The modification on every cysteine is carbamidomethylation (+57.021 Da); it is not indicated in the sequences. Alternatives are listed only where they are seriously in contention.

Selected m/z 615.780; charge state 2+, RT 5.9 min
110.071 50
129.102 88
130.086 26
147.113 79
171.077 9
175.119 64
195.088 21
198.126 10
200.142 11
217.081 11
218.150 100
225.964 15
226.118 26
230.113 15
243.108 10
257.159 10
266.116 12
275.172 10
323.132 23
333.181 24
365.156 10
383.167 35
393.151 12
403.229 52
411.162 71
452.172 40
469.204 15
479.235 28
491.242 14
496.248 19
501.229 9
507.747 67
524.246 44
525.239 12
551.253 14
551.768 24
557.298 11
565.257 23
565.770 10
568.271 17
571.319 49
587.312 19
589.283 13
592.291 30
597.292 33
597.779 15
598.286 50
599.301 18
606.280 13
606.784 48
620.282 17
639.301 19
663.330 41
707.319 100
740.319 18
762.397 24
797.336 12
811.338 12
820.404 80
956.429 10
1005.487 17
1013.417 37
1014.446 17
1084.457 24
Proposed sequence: TDGHISEASDAK
ID confidence: 0.90
Other candidates: none in contention
Mods: none
Explained intensity: 56%
Cleavages seen: 10 of 11
Order not fixed by the main ion series: A8-S9
Annotated peaks:
147.113,y1
218.150,y2
333.181,y3
491.242,y5
620.282,y6
707.319,y7
820.404,y8
479.235,y9 2+
507.747,y10 2+
565.257,y11 2+
217.081,b2
411.162,b4
524.246,b5
740.319,b7
1013.417,b10
1084.457,b11
129.102,y1-H2O
130.086,y1-NH3
393.151,b4-H2O
383.167,a4
496.248,a5
606.784,prec-H2O 2+
195.088,int GH
110.071,H immonium

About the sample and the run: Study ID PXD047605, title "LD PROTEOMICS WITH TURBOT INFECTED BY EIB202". Taxon: Scophthalmus maximus. The sample: material: liver lipid droplets; time: 48 hours post-injection; treatment: PBS injection (control). The peptides come from proteins digested with trypsin. How were the spectra acquired? On Q Exactive HF, using HCD.